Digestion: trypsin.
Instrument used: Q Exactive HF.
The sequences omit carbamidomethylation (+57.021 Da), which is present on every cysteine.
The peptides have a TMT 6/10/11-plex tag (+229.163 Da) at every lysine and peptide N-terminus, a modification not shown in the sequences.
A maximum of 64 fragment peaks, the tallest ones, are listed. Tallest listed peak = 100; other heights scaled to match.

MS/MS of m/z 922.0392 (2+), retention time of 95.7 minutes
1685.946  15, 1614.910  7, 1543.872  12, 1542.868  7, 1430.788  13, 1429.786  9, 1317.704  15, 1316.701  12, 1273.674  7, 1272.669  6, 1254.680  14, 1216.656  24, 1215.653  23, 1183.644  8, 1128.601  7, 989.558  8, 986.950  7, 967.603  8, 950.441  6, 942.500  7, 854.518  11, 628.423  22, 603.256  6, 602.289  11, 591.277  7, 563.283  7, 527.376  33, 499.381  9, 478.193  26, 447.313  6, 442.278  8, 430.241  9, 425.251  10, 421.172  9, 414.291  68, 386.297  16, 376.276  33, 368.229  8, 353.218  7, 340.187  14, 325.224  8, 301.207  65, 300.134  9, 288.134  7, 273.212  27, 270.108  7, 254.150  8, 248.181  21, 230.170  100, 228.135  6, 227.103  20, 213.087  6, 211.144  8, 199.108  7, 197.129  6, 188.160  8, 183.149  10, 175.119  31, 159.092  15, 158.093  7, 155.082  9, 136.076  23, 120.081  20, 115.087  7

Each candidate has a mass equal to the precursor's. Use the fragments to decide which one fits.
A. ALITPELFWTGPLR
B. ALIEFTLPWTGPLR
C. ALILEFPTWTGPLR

(A)
b and y ions matched in the spectrum: 13 for A, 8 for B and 8 for C.

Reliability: 0.99
Fragment ions: y1+ 175.12, y4+ 442.28, y8+ 989.56, y10+ 1215.65, y11+ 1316.70, y12+ 1429.79, y13+ 1542.87, b1+ 301.21, b2+ 414.29, b3+ 527.38, b4+ 628.42, b6+ 854.52, b7+ 967.60, y1-NH3+ 158.09, y3-NH3+ 368.23, y4-NH3+ 425.25, a1+ 273.21, a2+ 386.30, a3+ 499.38, GP internal 155.08, PL-CO internal 183.15, TP internal 199.11, PL internal 211.14, PE internal 227.10, WT internal 288.13, PEL internal 340.19, F immonium 120.08, W immonium 159.09, tag ion 230.17, y10+ 13C 1216.66, y11+ 13C 1317.70, y12+ 13C 1430.79, y13+ 13C 1543.87